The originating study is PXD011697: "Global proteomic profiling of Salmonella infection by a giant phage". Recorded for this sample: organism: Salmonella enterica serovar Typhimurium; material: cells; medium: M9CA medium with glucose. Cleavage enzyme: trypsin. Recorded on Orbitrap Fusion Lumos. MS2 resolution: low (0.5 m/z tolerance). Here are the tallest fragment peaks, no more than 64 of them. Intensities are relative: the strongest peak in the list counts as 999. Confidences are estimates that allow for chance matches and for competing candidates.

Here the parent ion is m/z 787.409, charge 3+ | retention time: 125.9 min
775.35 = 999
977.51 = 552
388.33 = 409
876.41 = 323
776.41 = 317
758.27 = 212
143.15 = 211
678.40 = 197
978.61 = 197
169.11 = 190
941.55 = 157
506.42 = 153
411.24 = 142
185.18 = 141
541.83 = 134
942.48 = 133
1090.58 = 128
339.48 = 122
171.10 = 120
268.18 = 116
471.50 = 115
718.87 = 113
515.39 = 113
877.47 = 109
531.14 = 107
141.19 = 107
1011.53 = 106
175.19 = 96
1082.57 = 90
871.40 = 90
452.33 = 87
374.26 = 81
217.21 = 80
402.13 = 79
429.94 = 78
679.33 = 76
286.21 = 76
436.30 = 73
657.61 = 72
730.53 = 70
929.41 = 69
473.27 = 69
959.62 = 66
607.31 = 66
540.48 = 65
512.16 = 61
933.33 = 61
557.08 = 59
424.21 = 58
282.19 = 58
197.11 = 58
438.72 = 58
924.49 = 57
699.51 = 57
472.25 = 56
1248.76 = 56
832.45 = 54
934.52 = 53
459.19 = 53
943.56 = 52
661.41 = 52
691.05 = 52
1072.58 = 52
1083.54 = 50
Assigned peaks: y(1) at 175.19 | y(3) at 402.13 | y(4) at 531.14 | y(5) at 678.40 | y(6) at 775.35 | y(6)++ at 388.33 | y(7) at 876.41 | y(7)++ at 438.72 | y(8) at 977.51 | y(9) at 1090.58 | y(11) at 1248.76 | y(17)++ at 1011.53 | b(2) at 171.10 | b(3) at 268.18 | b(5) at 452.33 | y(2)-NH3 at 286.21 | y(5)-NH3 at 661.41 | y(6)-NH3 at 758.27 | y(9)-H2O at 1072.58 | a(2) at 143.15 | y(5) isotope at 679.33 | y(6) isotope at 776.41 | y(7) isotope at 877.47 | y(8) isotope at 978.61
What it could be:
#1 GIPALEEW(+31.99)LASALTTPFEVQR, medium
Precursor neutral mass: 2359.205 Da